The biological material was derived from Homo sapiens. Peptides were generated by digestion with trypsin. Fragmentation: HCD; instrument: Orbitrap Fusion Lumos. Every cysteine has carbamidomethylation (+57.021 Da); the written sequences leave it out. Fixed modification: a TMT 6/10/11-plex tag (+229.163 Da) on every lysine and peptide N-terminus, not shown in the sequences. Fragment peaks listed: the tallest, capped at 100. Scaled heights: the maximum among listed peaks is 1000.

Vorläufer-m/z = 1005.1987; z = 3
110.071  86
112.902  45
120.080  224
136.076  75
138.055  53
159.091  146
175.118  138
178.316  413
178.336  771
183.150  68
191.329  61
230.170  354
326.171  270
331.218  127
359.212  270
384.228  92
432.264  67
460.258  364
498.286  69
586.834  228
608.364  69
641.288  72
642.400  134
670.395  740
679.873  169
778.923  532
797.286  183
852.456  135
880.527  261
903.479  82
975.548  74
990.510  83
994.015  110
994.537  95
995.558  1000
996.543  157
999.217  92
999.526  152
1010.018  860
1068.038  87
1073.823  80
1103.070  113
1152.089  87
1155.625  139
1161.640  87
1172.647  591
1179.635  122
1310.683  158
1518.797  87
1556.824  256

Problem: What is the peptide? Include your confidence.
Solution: ETPLPIDPSMFPTWPAKSEQQR
Chance of being right: 99%

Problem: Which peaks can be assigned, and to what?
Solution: imm. F 120.080 | imm. W 159.091 | y1 175.118 | tag ion 230.170 | int. PID 326.171 | a1 331.218 | b1 359.212 | a2 432.264 | b2 460.258 | y8^2 586.834 | a4 642.400 | b4 670.395 | y9^2 679.873 | y11^2 778.923 | y12^2 852.456 | b6 880.527 | b7 995.558 | p-17^3 999.526 | y15^2 1010.018 | y8-17 1155.625 | b9-18 1161.640 | y8 1172.647 | b9 1179.635 | b10 1310.683 | y11 1556.824

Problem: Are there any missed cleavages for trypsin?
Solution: 1: after K17.

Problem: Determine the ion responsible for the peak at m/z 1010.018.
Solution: The annotation at m/z 1010.018 is y15^2, which stands for the last 15 residues (PSMFPTWPAKSEQQR), charge 2+.